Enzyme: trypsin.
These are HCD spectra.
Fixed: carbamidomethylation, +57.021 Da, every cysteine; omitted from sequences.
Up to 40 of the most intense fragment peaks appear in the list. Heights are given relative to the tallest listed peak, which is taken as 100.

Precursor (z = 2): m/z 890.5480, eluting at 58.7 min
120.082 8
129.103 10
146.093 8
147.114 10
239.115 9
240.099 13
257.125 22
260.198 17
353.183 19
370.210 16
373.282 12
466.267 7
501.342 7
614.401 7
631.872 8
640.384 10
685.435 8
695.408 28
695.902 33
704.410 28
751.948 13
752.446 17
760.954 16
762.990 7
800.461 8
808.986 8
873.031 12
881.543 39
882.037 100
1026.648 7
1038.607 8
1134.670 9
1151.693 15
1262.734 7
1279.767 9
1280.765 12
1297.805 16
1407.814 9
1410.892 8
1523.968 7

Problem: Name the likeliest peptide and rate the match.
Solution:
  QQLLSAIRQLQQLLK	very strong

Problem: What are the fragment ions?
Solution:
129.103	y1-H2O
147.114	y1
239.115	b2-H2O
240.099	b2-NH3
257.125	b2
260.198	y2
353.183	b3-NH3
370.210	b3
373.282	y3
466.267	b4-NH3
501.342	y4
631.872	b11-NH3++
640.384	b11++
695.408	b12-H2O++
695.902	b12-NH3++
704.410	b12++
751.948	b13-H2O++
752.446	b13-NH3++
760.954	b13++
808.986	b14-NH3++
881.543	precursor-H2O++
882.037	precursor-NH3++
1026.648	y8
1038.607	b9
1134.670	b10-NH3
1151.693	b10
1262.734	b11-NH3
1279.767	b11
1280.765	y11-NH3
1297.805	y11
1407.814	b12
1410.892	y12
1523.968	y13

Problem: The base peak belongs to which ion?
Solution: The signal at m/z 882.037 corresponds to precursor-NH3++, namely the whole peptide after loss of ammonia.